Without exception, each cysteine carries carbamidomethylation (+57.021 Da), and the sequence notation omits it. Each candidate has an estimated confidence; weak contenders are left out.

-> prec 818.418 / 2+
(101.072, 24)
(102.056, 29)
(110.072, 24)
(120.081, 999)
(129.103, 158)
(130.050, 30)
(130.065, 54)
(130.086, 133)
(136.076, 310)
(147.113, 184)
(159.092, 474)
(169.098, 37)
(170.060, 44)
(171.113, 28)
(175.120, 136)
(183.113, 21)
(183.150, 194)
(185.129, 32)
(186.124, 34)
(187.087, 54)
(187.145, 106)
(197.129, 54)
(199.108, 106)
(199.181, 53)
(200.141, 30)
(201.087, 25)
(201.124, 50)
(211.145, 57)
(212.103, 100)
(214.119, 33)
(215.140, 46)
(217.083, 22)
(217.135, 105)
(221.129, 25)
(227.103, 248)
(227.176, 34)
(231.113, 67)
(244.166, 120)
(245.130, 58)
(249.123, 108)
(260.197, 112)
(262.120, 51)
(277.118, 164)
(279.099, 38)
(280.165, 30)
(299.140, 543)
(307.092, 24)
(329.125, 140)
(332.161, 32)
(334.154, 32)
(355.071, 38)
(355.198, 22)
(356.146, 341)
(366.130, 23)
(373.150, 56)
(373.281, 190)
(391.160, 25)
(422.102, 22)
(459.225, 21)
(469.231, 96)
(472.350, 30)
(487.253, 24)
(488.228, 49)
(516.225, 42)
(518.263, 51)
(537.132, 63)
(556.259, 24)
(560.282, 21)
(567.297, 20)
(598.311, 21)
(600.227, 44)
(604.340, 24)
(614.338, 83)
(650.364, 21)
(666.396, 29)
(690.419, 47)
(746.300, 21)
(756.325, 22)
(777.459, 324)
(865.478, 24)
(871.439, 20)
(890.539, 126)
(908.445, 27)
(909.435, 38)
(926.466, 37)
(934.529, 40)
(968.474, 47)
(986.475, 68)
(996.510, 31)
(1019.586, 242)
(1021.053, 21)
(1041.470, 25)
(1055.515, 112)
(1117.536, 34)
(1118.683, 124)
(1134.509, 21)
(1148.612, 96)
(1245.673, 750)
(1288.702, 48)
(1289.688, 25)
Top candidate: [Formyl]-TFNPEEISSMVLLK - 45%; T[Formyl]FNPEEISSMVLLK - 30%
Positional isomers that this scan does not fully resolve.
Observed mass: 1634.821 Da
Annotated peaks for the first candidate: y1 +K at 147.113 | y2 +L at 260.197 | y3 +L at 373.281 | y4 +V at 472.350 | y6 +SM at 690.419 | y7 +S at 777.459 | y8 +I at 890.539 | y9 +E at 1019.586 | y10 +E at 1148.612 | y11 +P at 1245.673 | b1 +[Formyl]-T at 130.050 | b2 +F at 277.118 | b3 +N at 391.160 | b6 +PEE at 746.300 | y1-H2O at 129.103 | y1-NH3 at 130.086 | y11-H2O 2+ at 614.338 | b3-H2O at 373.150 | b5-NH3 at 600.227 | a1 at 102.056 | a2 at 249.123 | IS-H2O internal at 183.113 | PE-CO internal at 199.108 | LL-CO internal at 199.181 | IS internal at 201.124 | NP internal at 212.103 | PE internal at 227.103 | LL internal at 227.176 | FN internal at 262.120 | PEE internal at 356.146 | PEEI internal at 469.231 | PEEIS internal at 556.259 | imm. F at 120.081

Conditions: Derived from Trypanosoma brucei. Protease used: trypsin. Note that the instrument was Q Exactive. The software merged each recognised isotope cluster into one peak at charge 1.